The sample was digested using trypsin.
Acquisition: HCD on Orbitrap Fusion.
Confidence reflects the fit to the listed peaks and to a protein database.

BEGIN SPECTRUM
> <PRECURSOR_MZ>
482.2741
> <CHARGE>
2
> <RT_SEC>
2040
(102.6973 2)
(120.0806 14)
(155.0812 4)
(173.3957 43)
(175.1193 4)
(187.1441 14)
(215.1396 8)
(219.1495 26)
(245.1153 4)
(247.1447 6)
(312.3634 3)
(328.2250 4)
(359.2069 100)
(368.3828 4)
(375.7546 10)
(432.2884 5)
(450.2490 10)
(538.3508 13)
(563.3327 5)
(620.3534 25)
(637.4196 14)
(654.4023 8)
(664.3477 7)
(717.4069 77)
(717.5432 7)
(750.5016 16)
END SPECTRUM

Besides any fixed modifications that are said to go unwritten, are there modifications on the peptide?
No.

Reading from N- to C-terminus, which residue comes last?
That is arginine (R).

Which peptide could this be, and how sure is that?
FVPGIFQR
Probability: 99%

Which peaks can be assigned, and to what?
120.08 (immonium F), 155.08 (internal PG), 175.12 (y(1)), 219.15 (a(2)), 247.14 (b(2)), 359.21 (y(6)++), 450.25 (y(3)), 563.33 (y(4)), 620.35 (y(5)), 717.41 (y(6))

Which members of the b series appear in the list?
b2.

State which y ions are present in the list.
y1, y3, y4, y5 and y6.

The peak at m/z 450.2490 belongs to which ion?
That peak, m/z 450.2490, is y(3): the last 3 residues (FQR), charge 1+.